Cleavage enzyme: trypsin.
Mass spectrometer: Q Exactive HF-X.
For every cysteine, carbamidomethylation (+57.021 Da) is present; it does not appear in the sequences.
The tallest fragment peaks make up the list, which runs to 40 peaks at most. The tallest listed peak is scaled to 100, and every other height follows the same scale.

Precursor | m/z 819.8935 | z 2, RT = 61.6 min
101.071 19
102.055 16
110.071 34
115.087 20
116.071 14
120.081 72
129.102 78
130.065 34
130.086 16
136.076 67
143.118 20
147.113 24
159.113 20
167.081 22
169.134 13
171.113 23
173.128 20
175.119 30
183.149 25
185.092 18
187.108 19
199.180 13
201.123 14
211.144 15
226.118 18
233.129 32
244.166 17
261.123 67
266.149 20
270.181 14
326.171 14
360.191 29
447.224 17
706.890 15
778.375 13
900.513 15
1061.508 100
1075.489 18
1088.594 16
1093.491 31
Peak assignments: immonium E (102.055), immonium Y (136.076), a(2) (159.113), y(1) (175.119), b(2) (187.108), b(3)-18 (266.149), int. PYV (360.191), b(4) (447.224), y(6) (778.375), y(8)-18 (1075.489), y(8) (1093.491)
Top hit: VSPYVPW(+31.99)IEETMR - speculative
Measured neutral mass: 1637.772 Da